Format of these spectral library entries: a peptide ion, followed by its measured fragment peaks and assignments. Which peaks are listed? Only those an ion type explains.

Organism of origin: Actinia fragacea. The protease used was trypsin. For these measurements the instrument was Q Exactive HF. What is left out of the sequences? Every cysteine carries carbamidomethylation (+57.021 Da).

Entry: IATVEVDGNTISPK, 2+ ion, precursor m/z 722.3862
> 102.055: 4.9 E immonium
> 129.102: 11.9 y1-H2O
> 147.112: 12.3 y1
> 157.133: 26.2 a2
> 173.092: 8.9 AT internal
> 173.128: 57.1 TV-CO internal
> 183.112: 10.1 TV-H2O internal
> 185.128: 56.2 b2
> 201.123: 34.7 TV internal
> 211.107: 4.1 VE-H2O internal
> 226.154: 6.9 y2-H2O
> 229.118: 19.9 VE internal
> 244.165: 30.2 y2
> 268.164: 46.6 b3-H2O
> 286.175: 37.1 b3
> 312.155: 5.2 TVE-H2O internal
> 329.181: 6.7 NTI internal
> 330.165: 14.6 TVE internal
> 331.196: 55.9 y3
> 367.233: 10.7 b4-H2O
> 388.145: 4.4 DGNT internal
> 401.201: 9.1 ATVE internal
> 444.280: 6.7 y4
> 496.275: 6.7 b5-H2O
> 514.286: 5.8 b5
> 545.328: 4.9 y5
> 621.320: 4.5 y12-H2O++
> 716.391: 35.3 y7
> 831.419: 66.5 y8
> 930.487: 66.2 y9
> 1041.516: 19.3 y10-H2O
> 1059.528: 100.0 y10
> 1158.595: 26.1 y11
> 1259.646: 22.0 y12
> 1330.676: 8.0 y13
Match probability: 0.99

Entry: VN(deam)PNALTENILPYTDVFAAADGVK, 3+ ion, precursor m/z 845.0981
> 120.081: 6.8 F immonium
> 136.075: 5.1 Y immonium
> 147.112: 8.6 y1
> 187.107: 6.3 a2
> 212.102: 8.5 PN internal
> 215.102: 10.4 b2
> 233.128: 29.2 PY-CO internal
> 244.092: 6.4 EN internal
> 261.123: 19.7 PY internal
> 303.202: 17.4 y3
> 315.129: 7.8 AADG internal
> 362.170: 12.8 PYT internal
> 418.228: 8.0 y4
> 477.196: 32.4 PYTD internal
> 489.266: 12.9 y5
> 497.270: 7.5 PNALT internal
> 560.302: 20.8 y6
> 576.264: 9.9 PYTDV internal
> 626.313: 9.0 PNALTE internal
> 631.340: 24.9 y7
> 668.331: 10.3 y13-H2O++
> 677.335: 22.0 y13++
> 711.365: 10.0 b7
> 723.330: 13.0 PYTDVF internal
> 733.878: 5.3 y14++
> 778.407: 48.6 y8
> 840.407: 10.4 b8
> 877.474: 17.1 y9
> 936.440: 6.1 b9-H2O
> 937.425: 7.9 b9-NH3
> 954.450: 28.2 b9
> 992.501: 17.8 y10
> 1049.523: 4.6 b10-H2O
> 1050.507: 7.6 b10-NH3
> 1067.534: 30.6 b10
> 1093.544: 30.8 y11
> 1163.592: 5.1 b11-NH3
> 1180.617: 9.6 b11
> 1256.613: 13.3 y12
> 1335.653: 7.0 y13-H2O
> 1353.666: 100.0 y13
> 1466.750: 5.9 y14
Match probability: 0.90
Could also be: VNPN(deam)ALTENILPYTDVFAAADGVK - 0.10

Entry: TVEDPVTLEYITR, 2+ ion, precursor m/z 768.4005
> 169.133: 12.3 PV-CO internal
> 173.128: 98.0 a2
> 175.118: 9.6 y1
> 197.128: 9.5 PV internal
> 201.123: 60.1 b2
> 276.164: 10.2 y2
> 330.164: 10.3 b3
> 546.307: 9.0 y9++
> 552.309: 13.3 y4
> 681.350: 18.5 y5
> 794.432: 12.4 y6
> 895.481: 41.7 y7
> 994.552: 10.9 y8
> 1091.602: 100.0 y9
> 1206.630: 23.6 y10
> 1335.672: 42.1 y11
Match probability: 0.99

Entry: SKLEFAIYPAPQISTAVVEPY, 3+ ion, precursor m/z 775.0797
> 102.055: 1.9 E immonium
> 120.081: 6.8 F immonium
> 136.075: 12.5 Y immonium
> 169.096: 1.7 PA internal
> 182.081: 10.7 y1
> 201.123: 6.1 IS internal
> 226.118: 10.5 PQ internal
> 229.117: 4.6 VE internal
> 277.117: 3.0 EF internal
> 279.133: 100.0 y2
> 311.206: 2.3 b3-H2O
> 332.160: 2.5 YPA internal
> 339.201: 7.3 PQI internal
> 359.191: 2.2 STAV internal
> 390.165: 3.0 y3-H2O
> 394.208: 2.9 PAPQ internal
> 426.234: 2.9 PQIS internal
> 458.259: 2.6 b4
> 461.238: 3.2 LEFA internal
> 507.290: 4.9 PAPQI internal
> 598.318: 3.1 PQISTA internal
> 605.326: 2.5 b5
> 673.358: 4.1 b12++
> 676.364: 5.8 b6
> 729.897: 2.7 b13++
> 761.453: 1.8 a7
> 771.433: 1.6 b7-H2O
> 789.448: 13.7 b7
> 952.511: 12.5 b8
> 1120.601: 9.5 b10
> 1345.710: 3.9 b12
Match probability: 0.99

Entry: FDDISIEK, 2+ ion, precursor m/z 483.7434
> 102.055: 1.3 E immonium
> 120.080: 100.0 F immonium
> 129.102: 6.8 y1-H2O
> 130.086: 2.9 y1-NH3
> 147.112: 6.0 y1
> 173.128: 3.0 IS-CO internal
> 201.122: 6.0 IS internal
> 229.117: 2.4 DI internal
> 235.107: 14.3 a2
> 243.133: 1.0 IE internal
> 258.144: 9.4 y2-H2O
> 263.101: 8.4 b2
> 276.154: 11.0 y2
> 298.138: 4.3 DIS-H2O internal
> 316.148: 4.5 DIS internal
> 330.163: 1.9 SIE internal
> 344.143: 2.5 DDI internal
> 378.127: 9.4 b3
> 389.237: 5.3 y3
> 431.175: 4.6 DDIS internal
> 476.269: 15.5 y4
> 589.352: 7.6 y5
> 704.378: 18.3 y6
> 801.396: 2.1 y7-H2O
> 819.405: 22.7 y7
Match probability: 0.99